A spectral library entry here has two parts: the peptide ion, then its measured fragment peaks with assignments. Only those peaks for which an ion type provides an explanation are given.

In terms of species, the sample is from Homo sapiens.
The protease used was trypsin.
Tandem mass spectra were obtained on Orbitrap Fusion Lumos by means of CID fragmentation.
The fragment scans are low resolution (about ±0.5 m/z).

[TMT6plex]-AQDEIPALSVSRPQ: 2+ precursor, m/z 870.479
301.2 / 11.4 b1
487.4 / 10.2 y4
544.4 / 73.7 b3
673.3 / 72.7 b4 or y6
720.5 / 10.3 y13^2
749.0 / 64.6 b12^2
758.5 / 13.0 a5
786.5 / 72.5 y7 or b5
797.6 / 18.1 b13^2
861.7 / 35.5 precursor-H2O^2
954.6 / 100.0 y9
1067.6 / 23.7 b8 or y10
1154.7 / 8.6 b9
1196.8 / 78.7 y11
1197.7 / 8.4 y11 M+1
1311.8 / 14.0 y12
1340.7 / 7.9 b11
1479.9 / 12.7 b12-NH3
Probability: 0.99

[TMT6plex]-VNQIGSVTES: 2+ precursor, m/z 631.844
217.2 / 6.1 y2-H2O
318.2 / 13.1 y3-H2O
336.2 / 25.6 y3
435.3 / 7.5 y4
579.4 / 54.6 y6
622.9 / 97.4 precursor-H2O^2
684.5 / 30.1 b4
692.4 / 5.7 y7
741.5 / 8.4 b5
810.6 / 4.8 b6-H2O
828.6 / 19.4 b6
927.6 / 100.0 b7
1028.7 / 30.2 b8
Probability: 0.99